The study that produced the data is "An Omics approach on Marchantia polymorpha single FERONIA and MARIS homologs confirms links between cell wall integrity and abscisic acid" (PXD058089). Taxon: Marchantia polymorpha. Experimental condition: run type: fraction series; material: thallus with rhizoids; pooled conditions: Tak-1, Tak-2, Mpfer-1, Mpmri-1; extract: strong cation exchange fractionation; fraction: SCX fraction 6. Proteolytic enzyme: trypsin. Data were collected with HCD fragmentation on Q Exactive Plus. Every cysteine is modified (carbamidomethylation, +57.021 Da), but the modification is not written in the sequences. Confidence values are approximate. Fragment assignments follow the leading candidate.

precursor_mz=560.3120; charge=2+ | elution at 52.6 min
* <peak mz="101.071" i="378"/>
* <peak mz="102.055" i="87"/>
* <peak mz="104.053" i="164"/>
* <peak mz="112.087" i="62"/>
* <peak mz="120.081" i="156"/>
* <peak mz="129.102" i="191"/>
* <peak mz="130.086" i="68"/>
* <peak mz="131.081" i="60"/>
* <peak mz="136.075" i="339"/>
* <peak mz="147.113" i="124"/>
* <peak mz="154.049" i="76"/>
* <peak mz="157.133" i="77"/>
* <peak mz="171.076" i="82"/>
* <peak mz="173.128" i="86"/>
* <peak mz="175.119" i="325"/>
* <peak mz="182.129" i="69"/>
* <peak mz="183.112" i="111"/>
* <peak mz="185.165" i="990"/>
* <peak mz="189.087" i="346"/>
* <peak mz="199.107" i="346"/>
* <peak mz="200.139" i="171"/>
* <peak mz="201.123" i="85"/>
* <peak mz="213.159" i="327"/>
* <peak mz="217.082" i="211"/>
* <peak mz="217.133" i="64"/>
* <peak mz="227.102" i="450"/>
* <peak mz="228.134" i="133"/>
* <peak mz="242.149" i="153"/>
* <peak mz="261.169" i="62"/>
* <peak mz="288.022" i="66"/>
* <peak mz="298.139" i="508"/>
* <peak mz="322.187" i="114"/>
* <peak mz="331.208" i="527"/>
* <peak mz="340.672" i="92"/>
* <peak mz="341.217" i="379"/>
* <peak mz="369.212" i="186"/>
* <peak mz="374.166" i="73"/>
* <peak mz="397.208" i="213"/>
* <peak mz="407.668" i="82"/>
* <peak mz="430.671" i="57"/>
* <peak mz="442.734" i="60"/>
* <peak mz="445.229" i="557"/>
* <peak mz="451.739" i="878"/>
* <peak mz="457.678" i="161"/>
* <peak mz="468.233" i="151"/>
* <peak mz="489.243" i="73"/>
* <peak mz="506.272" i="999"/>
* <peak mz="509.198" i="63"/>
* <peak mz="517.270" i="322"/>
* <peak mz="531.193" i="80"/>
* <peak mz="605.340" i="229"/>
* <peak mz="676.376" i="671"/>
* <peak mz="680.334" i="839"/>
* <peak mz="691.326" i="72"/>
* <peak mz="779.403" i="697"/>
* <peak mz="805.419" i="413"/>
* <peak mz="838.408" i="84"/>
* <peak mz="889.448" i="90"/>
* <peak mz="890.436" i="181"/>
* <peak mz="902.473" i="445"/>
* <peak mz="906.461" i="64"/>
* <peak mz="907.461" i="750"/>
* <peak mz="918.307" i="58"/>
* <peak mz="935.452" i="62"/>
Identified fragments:
- y1, 175.12
- y3, 331.21
- y5, 517.27
- y6, 680.33
- y6²⁺, 340.67
- y7, 779.40
- y8, 907.46
- b2, 213.16
- b3, 341.22
- y8-H2O, 889.45
- y8-NH3, 890.44
- y8-H2O²⁺, 445.23
- a2, 185.17
- imm(Q), 101.07
- imm(R-NH3), 112.09
- imm(Y), 136.08
Potential peptides:
1) VIQVYADGVR	0.99
Formula: C50H82N14O15
Error: +0.9 ppm
Explained intensity: 43%
Bonds covered: 6 of 9
Protein match: Cleavage and polyadenylation specificity factor subunit 1 (AXG93_4542s1480, A0A176W0N2)
Protein positions: 646-655
Precursor neutral mass: 1118.609 Da
Residues the ladder does not order: V1-I2, A6-D7, G8-V9